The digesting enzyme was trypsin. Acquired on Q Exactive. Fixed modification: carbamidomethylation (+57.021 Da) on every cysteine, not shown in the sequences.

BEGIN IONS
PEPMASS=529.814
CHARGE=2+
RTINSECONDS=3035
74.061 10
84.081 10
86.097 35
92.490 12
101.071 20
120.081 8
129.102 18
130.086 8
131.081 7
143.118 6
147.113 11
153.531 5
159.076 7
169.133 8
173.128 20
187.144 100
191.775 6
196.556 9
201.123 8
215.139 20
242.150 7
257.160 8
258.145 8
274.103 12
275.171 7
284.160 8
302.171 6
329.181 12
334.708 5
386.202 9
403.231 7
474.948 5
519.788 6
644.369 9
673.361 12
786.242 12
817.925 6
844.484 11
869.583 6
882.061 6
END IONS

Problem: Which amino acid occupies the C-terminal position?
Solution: It is lysine (K).

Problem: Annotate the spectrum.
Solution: 74.061 is a1 | 84.081 is imm. K-17 | 86.097 is imm. L/I | 101.071 is imm. Q | 129.102 is y1-18 | 130.086 is y1-17 | 147.113 is y1 | 173.128 is int. LS-28 | 187.144 is a2 | 201.123 is int. LS | 215.139 is b2 | 242.150 is int. IQ | 257.160 is y2-18 | 258.145 is y2-17 | 275.171 is y2 | 284.160 is b3-18 | 302.171 is b3 | 329.181 is int. SIQ | 386.202 is y3-17 | 403.231 is y3 | 644.369 is y5 | 844.484 is y7

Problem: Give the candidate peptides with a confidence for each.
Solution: TLSIQLQQK
Assignment confidence: 0.99
Runners-up: none close